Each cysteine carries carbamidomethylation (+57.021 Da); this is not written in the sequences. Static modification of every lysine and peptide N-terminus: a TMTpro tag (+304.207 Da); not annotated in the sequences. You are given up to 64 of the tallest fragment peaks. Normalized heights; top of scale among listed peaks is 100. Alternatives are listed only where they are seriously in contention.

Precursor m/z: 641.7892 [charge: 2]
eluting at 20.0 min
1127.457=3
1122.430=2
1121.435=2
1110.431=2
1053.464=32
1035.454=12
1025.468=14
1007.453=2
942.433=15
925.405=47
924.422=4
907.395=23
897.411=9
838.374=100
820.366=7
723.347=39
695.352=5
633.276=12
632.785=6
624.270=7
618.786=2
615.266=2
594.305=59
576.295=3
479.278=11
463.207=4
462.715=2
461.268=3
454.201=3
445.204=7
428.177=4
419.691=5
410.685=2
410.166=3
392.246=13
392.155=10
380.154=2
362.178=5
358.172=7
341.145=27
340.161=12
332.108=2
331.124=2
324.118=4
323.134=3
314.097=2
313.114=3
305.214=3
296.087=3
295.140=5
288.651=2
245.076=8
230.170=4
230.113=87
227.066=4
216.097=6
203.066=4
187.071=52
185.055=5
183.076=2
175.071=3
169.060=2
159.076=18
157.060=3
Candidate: SSDEDSQAT[-18.0106]G
Estimated confidence: 90%
Also possible: none found
Modified residues: dehydration on T9
Calculated monoisotopic mass: 1281.5645 Da
Mass error: -0.5 ppm
Explained intensity: 79%
Bond coverage: 8 of 9
Protein match: Solute carrier family 23 member 2 (SLC23A2, Q9UGH3)
Protein's organism: Homo sapiens
Measured neutral mass: 1281.564 Da
Order not fixed by the main ion series: T9-G10
Annotation:
  159.08 y2+
  175.07 internal-SD-CO
  185.06 internal-SD-H2O
  203.07 internal-SD
  216.10 internal-SQ
  227.07 internal-DE-H2O
  230.11 y3+
  245.08 internal-DE
  305.21 intact tag
  313.11 internal-DSQ-H2O
  314.10 internal-SDE-H2O
  331.12 internal-DSQ
  332.11 internal-SDE
  340.16 y4-H2O+
  341.15 y4-NH3+
  358.17 y4+
  392.25 b1+
  428.18 y5-NH3+
  445.20 y5+
  461.27 b2-H2O+
  479.28 b2+
  576.30 b3-H2O+
  594.31 b3+
  632.79 parent-H2O++
  633.28 parent-NH3++
  695.35 a4+
  723.35 b4+
  820.37 b5-H2O+
  838.37 b5+
  897.41 a6+
  907.40 b6-H2O+
  925.41 b6+
  1025.47 a7+
  1035.45 b7-H2O+
  1053.46 b7+

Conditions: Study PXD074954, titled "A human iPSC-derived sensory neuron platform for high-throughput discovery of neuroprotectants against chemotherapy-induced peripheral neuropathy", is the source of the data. Origin (species): Homo sapiens. Sample details: run type: fraction series; extract: Fe-NTA phosphopeptide enrichment; fraction: 5. Digested with trypsin. Peptides were fragmented with HCD and the spectra were recorded on Orbitrap Ascend.